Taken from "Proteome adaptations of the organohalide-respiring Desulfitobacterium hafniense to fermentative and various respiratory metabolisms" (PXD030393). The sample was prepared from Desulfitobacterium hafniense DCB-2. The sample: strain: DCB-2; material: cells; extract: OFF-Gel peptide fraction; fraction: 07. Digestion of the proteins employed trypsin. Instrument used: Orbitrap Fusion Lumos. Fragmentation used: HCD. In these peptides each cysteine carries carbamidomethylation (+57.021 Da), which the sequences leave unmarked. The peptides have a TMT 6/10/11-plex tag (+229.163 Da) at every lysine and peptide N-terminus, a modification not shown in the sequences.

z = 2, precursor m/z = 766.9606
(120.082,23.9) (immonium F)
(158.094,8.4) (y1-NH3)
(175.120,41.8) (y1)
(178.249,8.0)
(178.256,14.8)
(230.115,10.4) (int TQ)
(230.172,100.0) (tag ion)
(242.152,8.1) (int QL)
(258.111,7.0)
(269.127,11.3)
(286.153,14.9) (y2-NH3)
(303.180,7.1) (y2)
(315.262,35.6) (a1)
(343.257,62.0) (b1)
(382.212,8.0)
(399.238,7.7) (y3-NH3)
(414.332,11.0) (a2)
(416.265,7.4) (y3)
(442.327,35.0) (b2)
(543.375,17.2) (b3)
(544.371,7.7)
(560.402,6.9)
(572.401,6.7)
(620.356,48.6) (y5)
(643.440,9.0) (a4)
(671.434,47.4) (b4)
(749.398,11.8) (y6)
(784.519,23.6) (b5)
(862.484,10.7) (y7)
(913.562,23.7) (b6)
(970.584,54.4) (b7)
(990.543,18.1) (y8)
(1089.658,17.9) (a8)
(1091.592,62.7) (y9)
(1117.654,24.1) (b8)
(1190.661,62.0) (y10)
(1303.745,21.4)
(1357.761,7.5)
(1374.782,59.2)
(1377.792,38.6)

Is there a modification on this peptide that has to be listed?
No, nothing to report.

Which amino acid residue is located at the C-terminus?
Arginine (R).

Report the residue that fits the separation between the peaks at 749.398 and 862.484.
Gap: 113.086 | Match: leucine or isoleucine (L/I) | Residue mass: 113.084

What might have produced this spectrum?
- LVTQLEGFLQR (99%)

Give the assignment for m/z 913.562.
m/z 913.562 is assigned as b6, that is, the first 6 residues (LVTQLE), charge 1+.

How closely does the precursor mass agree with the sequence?
The expected m/z is 766.9535, making the error +9.2 ppm.

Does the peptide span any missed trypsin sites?
It has none.

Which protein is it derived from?
Peptidase U62 modulator of DNA gyrase (Dhaf_4087, B8FT80), residues 3 to 13.